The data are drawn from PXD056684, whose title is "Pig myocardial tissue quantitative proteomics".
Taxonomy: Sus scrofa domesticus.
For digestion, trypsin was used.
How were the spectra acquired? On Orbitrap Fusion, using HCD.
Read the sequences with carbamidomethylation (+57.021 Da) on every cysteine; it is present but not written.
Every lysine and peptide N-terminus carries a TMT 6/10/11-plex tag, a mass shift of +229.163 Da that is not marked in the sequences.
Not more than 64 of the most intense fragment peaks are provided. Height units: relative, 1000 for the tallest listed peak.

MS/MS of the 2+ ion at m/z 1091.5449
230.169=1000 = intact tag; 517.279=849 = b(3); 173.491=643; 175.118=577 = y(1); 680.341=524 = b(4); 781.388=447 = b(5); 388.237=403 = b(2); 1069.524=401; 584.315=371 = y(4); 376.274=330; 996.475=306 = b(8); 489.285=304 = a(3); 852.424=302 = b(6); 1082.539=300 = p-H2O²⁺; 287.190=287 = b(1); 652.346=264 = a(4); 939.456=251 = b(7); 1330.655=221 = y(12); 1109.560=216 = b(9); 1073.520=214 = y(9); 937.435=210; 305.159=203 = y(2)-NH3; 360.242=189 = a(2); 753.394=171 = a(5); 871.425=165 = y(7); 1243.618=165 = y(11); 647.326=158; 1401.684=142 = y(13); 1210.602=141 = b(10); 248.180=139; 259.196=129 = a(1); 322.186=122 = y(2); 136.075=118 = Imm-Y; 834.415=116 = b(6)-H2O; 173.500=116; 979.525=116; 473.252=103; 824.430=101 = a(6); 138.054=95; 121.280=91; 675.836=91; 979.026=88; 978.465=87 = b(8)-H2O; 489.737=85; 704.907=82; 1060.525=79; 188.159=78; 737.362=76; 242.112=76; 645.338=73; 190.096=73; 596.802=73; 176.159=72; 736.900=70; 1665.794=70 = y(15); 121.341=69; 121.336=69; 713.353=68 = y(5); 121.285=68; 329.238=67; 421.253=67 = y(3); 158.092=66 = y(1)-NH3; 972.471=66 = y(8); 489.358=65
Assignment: GTEYTASGLTTGTEYVFR (99%)
Mods: only the fixed ones | Bond coverage: 16 of 17 | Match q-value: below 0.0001 | Order taken from the database: G12-T13